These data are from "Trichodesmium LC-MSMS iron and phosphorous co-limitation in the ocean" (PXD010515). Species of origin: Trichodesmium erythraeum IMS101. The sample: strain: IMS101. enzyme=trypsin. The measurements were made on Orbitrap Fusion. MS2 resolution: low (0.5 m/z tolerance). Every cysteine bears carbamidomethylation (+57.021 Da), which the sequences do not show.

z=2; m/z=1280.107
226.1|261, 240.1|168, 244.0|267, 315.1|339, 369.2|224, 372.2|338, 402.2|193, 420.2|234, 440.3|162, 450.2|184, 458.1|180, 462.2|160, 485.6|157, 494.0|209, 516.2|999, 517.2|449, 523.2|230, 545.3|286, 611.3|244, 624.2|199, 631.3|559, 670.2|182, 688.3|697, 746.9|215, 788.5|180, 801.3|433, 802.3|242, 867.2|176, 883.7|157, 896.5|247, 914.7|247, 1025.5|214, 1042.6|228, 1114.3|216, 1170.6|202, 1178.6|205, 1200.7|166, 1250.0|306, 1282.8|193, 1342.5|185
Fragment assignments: y3 (402.2) | y4 (516.2) | y5 (631.3) | y6 (688.3) | y9 (1042.6) | y10 (1170.6) | b2 (244.0) | b3 (315.1) | b4 (372.2) | y8-H2O (896.5) | y9-NH3 (1025.5) | y20-H2O++ (1114.3) | b2-H2O (226.1) | b8 or y7 (801.3) | y16-H2O++ or y8 (914.7) | y4 isotope (517.2)
Call: NEAGQDVSVTCEVQQLLGDNQVR
Estimated probability: 0.99
Alternative assignments: none
Formula: C103H171N33O41S
Monoisotopic mass: 2558.2031 Da
Matched intensity: 55%
Protein: ATP synthase subunit beta (atpD, Q10Z38)
Taxon: Trichodesmium erythraeum
Observed mass: 2558.199 Da